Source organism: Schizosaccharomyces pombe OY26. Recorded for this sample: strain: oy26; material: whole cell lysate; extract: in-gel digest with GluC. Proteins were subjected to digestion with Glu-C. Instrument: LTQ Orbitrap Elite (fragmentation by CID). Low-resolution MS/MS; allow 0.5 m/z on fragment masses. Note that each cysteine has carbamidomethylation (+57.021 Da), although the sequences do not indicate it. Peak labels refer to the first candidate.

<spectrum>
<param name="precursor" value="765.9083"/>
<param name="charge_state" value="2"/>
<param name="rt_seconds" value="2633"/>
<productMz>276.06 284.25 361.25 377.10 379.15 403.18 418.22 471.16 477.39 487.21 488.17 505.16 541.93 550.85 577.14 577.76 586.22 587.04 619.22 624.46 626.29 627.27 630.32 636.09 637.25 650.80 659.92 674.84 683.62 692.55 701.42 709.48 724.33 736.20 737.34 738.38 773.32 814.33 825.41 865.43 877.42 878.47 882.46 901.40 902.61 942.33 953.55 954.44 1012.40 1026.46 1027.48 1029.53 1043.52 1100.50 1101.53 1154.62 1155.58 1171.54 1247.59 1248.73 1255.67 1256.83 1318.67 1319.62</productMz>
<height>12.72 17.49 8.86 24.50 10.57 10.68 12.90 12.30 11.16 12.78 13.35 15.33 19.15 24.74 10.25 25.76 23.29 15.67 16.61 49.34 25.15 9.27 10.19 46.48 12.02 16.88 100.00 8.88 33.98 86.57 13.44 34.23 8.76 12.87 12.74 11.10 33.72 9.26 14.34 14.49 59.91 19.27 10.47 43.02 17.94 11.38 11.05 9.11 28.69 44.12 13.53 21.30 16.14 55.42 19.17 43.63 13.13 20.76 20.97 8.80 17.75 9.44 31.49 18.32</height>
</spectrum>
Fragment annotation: 659.92 y11^2; 692.55 b12^2; 877.42 b8-H2O; 1100.50 y9; 624.46 y10^2; 636.09 y5; 1026.46 b9; 1154.62 b10; 901.40 y7; 709.48 y12^2; 773.32 y6; 1318.67 y11; 1012.40 y8-NH3; 550.85 y9^2; 377.10 y3; 1029.53 y8; 1247.59 y10; 1101.53 y9+i; 1319.62 y11+i; 1255.67 b11; 284.25 b3; 505.16 y4; 1027.48 b9+i; 488.17 y4-NH3; 1155.58 b10+i; 487.21 y4-H2O; 276.06 y2; 637.25 y5+i; 403.18 a4; 630.32 b6; 1256.83 b11+i; 1248.73 y10+i
Peptide matches:
* IVAFAQKHMQTKE (near certain, 99%)
Modifications: none; Molecular formula: C68H111N19O19S; Share of listed intensity explained: 67%; Cleavages seen: 12 of 12; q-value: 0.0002; Measured neutral mass: 1529.802 Da; Order taken from the database: none